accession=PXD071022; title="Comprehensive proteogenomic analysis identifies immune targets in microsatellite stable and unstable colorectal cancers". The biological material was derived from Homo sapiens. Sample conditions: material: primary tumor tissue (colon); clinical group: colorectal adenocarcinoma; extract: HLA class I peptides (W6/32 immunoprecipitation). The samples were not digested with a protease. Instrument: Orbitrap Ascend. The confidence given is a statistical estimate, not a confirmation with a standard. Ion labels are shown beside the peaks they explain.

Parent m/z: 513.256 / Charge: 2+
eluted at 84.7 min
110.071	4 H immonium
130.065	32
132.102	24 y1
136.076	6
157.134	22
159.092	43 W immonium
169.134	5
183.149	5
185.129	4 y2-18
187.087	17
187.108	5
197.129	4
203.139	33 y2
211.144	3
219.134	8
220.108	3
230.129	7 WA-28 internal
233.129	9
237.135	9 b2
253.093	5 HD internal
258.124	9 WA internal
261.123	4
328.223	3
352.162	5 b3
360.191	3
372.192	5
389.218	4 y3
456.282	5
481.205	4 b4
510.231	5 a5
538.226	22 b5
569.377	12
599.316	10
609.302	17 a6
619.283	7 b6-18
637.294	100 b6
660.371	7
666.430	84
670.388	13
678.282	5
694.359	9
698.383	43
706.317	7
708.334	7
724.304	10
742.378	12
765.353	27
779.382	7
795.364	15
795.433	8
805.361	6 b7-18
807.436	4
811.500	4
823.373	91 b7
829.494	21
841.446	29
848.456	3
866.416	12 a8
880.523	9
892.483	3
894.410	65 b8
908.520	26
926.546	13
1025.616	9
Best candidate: VHDEGVWAL
Confidence in the match: 99%
PTMs: none | Molecular formula: C47H68N12O14 | Intensity explained: 47% | Protein: WD repeat-containing protein 48 (WDR48, Q8TAF3) | Protein positions: 250-258 | Organism: Homo sapiens | Precursor neutral mass: 1024.497 Da